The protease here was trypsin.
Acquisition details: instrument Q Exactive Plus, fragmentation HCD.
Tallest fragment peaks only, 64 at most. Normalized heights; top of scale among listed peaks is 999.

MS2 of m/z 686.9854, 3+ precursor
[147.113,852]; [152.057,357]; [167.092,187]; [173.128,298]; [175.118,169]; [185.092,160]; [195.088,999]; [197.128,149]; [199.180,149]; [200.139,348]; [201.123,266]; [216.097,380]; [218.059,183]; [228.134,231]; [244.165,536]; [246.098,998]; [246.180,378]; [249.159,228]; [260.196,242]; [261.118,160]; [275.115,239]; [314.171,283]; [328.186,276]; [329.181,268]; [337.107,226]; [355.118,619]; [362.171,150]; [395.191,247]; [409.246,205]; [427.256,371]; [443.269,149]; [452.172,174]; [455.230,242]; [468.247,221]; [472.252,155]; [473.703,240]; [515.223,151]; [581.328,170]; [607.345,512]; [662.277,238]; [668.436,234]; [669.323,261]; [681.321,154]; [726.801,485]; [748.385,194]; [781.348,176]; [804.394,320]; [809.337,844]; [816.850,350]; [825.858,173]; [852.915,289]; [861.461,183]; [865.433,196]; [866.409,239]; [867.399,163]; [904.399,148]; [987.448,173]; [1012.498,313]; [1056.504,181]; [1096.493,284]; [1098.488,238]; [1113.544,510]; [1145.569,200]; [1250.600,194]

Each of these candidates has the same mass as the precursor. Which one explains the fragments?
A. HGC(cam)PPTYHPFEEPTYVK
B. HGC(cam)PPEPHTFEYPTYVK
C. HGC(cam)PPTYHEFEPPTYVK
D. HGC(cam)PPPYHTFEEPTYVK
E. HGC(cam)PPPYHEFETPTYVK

Choice D (HGC(cam)PPPYHTFEEPTYVK). The matched b and y ions number 15 for A, 12 for B, 12 for C, 19 for D and 16 for E.

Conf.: 0.99
Annotation: y1 = 147.113; y2 = 246.180; y3 = 409.246; y5 = 607.345; y7 = 865.433; y8 = 1012.498; y9 = 1113.544; y10 = 1250.600; y13++ = 804.394; y14++ = 852.915; b2 = 195.088; b3 = 355.118; b4 = 452.172; b5++ = 275.115; b7 = 809.337; b8++ = 473.703; b11++ = 662.277; b12++ = 726.801; b14++ = 825.858; b3-H2O = 337.107; b9-H2O++ = 515.223; b14-H2O++ = 816.850; a2 = 167.092; a7 = 781.348; int(GC(cam)) = 218.059; int(PTY) = 362.171; int(PPPY) = 455.230